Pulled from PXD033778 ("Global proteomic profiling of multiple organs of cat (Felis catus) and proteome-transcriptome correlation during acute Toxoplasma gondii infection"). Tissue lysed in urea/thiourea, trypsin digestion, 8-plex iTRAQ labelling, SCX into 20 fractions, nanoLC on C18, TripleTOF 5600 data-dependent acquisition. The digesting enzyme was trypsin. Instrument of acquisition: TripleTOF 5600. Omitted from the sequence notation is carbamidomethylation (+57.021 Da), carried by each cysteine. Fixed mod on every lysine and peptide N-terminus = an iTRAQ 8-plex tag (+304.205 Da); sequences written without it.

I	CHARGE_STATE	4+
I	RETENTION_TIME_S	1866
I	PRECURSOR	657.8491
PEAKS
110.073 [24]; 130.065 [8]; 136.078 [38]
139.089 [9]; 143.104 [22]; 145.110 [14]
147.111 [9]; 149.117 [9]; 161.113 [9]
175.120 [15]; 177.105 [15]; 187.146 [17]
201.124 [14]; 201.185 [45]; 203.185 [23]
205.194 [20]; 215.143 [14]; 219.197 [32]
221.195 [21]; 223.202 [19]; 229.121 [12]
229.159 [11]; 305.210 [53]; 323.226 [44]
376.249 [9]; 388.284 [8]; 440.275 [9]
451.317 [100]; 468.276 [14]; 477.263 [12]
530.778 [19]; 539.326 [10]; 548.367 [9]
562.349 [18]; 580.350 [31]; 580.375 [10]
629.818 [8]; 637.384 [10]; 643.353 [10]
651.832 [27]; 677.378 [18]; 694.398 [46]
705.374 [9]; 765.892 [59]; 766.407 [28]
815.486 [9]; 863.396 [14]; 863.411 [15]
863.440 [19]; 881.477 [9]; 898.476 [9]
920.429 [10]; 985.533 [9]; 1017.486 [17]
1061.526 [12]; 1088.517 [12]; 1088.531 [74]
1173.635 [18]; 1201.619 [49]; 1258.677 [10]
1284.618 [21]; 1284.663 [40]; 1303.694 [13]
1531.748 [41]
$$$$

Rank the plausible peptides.
GDRDDGPAITIDLSGFNEK
Confidence: confident
Runners-up: none

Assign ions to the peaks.
451.317: y1 +K | 580.350: y2 +E | 694.398: y3 +N | 898.476: y5 +GF | 985.533: y6 +S | 477.263: b2 +GD | 863.411: b5 +RDD | 920.429: b6 +G | 1017.486: b7 +P | 1088.531: b8 +A | 1201.619: b9 +I | 651.832: b10^2 +T | 765.892: b12^2 +ID | 562.349: y2-H2O | 677.378: y3-NH3 | 881.477: y5-NH3 | 705.374: y10-H2O^2 | 1284.663: b10-H2O | 201.124: int LS | 305.210: intact tag